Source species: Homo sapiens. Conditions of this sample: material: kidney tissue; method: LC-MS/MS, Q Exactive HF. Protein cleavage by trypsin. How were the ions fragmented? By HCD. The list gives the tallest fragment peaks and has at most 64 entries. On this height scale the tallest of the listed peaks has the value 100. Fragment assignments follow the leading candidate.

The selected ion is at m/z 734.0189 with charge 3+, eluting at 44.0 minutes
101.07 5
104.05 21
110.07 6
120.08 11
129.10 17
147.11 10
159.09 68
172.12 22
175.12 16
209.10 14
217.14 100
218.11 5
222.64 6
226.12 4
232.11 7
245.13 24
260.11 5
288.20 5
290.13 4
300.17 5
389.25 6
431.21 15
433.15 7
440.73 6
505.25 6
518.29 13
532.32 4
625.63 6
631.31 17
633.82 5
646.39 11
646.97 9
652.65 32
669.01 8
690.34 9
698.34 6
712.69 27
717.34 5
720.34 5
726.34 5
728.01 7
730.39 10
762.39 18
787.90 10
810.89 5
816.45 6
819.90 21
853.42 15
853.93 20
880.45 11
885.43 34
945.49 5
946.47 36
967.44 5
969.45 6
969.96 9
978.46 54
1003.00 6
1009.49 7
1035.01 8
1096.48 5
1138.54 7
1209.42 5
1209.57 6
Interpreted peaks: Imm-M 104.05, Imm-W 159.09, y1 175.12, a2 217.14, b2 245.13, y2 288.20, internal-LW 300.17, y3 389.25, b3 431.21, internal-WMD 433.15, y7 2+ 440.73, y8 2+ 505.25, y4 518.29, y10 2+ 633.82, y5 646.39, y15 3+ 652.65, y11 2+ 698.34, precursor-CH4SO 3+ 712.69, precursor-H2O 3+ 728.01, y12-CH4SO 2+ 730.39, y12 2+ 762.39, y13-CH4SO 2+ 787.90, y13-H2O 2+ 810.89, y7-CH4SO 816.45, y13 2+ 819.90, y14-CH4SO 2+ 853.42, y14-CH4SO 2+ 13C 853.93, y7 880.45, y14 2+ 885.43, y15-CH4SO 2+ 946.47, y15-H2O 2+ 969.45, y15-NH3 2+ 969.96, y15 2+ 978.46, y16-CH4SO 2+ 1003.00, y8 1009.49, y16 2+ 1035.01, y9 1138.54
Best match: MLWMDKEKEESM[Oxidation]KETLR [99%]
Modified residues: oxidation on M12 | Error: -1.1 ppm | Bond coverage: 15 of 16 | Precursor neutral mass: 2199.035 Da | Order taken from the database: S11-M12